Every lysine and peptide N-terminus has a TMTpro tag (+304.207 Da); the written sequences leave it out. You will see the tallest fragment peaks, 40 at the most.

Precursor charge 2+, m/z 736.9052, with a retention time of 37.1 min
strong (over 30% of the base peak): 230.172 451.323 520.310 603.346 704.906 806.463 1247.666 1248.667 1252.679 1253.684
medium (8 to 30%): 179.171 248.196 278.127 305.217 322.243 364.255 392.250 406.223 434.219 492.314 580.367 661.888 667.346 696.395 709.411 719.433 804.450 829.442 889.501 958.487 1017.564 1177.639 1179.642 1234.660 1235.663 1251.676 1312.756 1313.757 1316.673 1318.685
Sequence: SQM[Oxidation]PEEK
Probability correct: 0.99
Elemental formula: C50[13C]14H107N11[15N]4O21S
Precursor mass error: +8.2 ppm
Bond coverage: 6 of 6
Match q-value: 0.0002
Protein match: Plasma membrane calcium-transporting ATPase 2 (Atp2b2, Q9R0K7)
Species: Mus musculus
Observed mass: 1471.796 Da
Peak annotations: 451.323 y1 | 580.367 y2 | 709.411 y3 | 806.463 y4 | 392.250 b1 | 520.310 b2 | 667.346 b3 | 889.501 y5-64 | 1017.564 y6-64 | 603.346 b3-64 | 829.442 b5-64 | 958.487 b6-64 | 364.255 a1 | 492.314 a2 | 704.906 prec-64^2 | 305.217 cleaved tag

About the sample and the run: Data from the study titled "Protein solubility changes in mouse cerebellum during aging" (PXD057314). The sample is from Mus musculus. The sample: run type: fraction series; material: cerebellum; fraction: 54. Proteins were digested with trypsin. Tandem mass spectra were obtained on Orbitrap Exploris 480 by means of HCD fragmentation.